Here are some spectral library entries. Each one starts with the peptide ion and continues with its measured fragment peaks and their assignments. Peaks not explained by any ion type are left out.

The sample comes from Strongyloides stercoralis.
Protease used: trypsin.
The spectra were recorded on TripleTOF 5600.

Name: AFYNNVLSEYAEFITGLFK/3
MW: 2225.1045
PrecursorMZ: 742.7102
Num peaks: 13
120.080 502 Imm-F
129.102 999 y_1-H2O
136.074 500 Imm-Y
294.181 304 y_2
464.293 315 y_4
565.340 814 y_5
678.424 412 y_6
709.331 459 b_6
805.386 271 b_7-NH3
825.478 598 y_7
954.536 489 y_8
1025.567 934 y_9
1038.487 326 b_9
Estimated confidence: 99%

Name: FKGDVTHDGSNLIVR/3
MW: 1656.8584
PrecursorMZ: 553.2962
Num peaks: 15
110.069 115 Imm-H
120.080 241 Imm-F
175.119 192 y_1
276.170 172 b_2
326.242 158 int(LIV)
387.270 83 y_3
547.293 510 b_5
547.617 204 precursor-NH3³⁺
758.449 277 y_7
873.486 871 y_8
1010.540 155 y_9
1111.578 105 y_10
1210.670 109 y_11
1382.722 999 y_13
1510.783 155 y_14
Estimated confidence: 99%

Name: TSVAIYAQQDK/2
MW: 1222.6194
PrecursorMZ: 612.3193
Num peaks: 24
101.071 79 Imm-Q
161.092 80 a_2
171.076 79 b_2-H2O
189.091 166 b_2
270.142 342 b_3-H2O
288.153 211 b_3
341.185 110 b_4-H2O
348.193 59 int(AIY)
359.189 231 b_4
373.177 89 y_3-NH3
390.196 110 y_3
419.231 75 int(AIYA)
472.269 123 b_5
476.250 79 int(IYAQ)
518.264 170 y_4
589.295 506 y_5
603.315 144 precursor-H2O²⁺
635.342 75 b_6
734.346 79 y_6-H2O
752.360 999 y_6
865.440 606 y_7
936.485 869 y_8
1035.551 251 y_9
1223.628 372 precursor
Estimated confidence: 99%

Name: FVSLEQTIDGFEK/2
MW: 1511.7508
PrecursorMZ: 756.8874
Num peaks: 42
120.081 258 Imm-F
129.102 13 y_1-H2O
147.114 20 y_1
173.129 62 int(SL-CO)
201.126 43 int(SL)
219.150 472 a_2
247.146 223 b_2
258.146 43 y_2-H2O
276.157 50 y_2
316.168 121 b_3-H2O
330.168 56 int(SLE)
334.178 141 b_3
419.271 15 a_4
423.228 27 y_3
429.251 70 b_4-H2O
447.261 17 b_4
458.229 37 int(SLEQ)
480.248 230 y_4
548.313 19 a_5
558.294 23 b_5-H2O
576.309 53 b_5
595.279 253 y_5
704.362 17 b_6
708.364 157 y_6
747.869 17 precursor-H2O²⁺
748.379 19 precursor-NH3²⁺
787.403 18 b_7-H2O
791.399 24 y_7-H2O
805.419 20 b_7
809.410 285 y_7
919.459 45 y_8-H2O
920.445 144 y_8-NH3
937.470 320 y_8
1033.542 14 b_9
1048.504 76 y_9-H2O
1066.509 489 y_9
1179.599 185 y_10
1248.605 15 y_11-H2O
1249.608 35 y_11-NH3
1266.631 999 y_11
1365.713 13 y_12
1512.775 338 precursor
Estimated confidence: 99%